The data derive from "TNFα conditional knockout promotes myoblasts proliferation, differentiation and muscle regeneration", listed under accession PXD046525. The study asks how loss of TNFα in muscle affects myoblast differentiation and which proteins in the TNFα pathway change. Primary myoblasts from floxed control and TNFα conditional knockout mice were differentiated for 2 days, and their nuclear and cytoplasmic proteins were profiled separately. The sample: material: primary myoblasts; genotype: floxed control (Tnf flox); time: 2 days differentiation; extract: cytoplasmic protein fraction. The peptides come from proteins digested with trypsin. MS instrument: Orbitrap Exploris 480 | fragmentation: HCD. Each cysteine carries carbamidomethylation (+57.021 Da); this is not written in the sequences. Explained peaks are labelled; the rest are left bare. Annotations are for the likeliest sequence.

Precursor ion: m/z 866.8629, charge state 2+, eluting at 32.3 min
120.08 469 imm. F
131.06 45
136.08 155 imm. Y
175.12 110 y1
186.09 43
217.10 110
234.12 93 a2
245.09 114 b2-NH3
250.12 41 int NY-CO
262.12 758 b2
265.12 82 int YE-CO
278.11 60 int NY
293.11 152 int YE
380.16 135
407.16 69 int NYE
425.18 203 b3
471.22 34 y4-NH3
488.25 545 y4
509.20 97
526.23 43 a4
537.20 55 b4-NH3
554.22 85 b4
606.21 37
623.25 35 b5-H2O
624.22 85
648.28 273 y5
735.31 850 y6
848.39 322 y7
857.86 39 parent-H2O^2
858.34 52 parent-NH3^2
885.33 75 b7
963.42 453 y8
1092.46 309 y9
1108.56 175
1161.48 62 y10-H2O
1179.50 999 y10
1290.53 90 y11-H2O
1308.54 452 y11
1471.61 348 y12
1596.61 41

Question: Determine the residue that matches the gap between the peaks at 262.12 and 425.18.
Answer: Observed 163.06, residue mass 163.06, matched to tyrosine (Y).

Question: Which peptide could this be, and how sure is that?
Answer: FNYESEDISCPSER
Confidence: high, 99%

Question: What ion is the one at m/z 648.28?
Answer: The peak at m/z 648.28 belongs to y5, i.e. the last 5 residues (CPSER), charge 1+.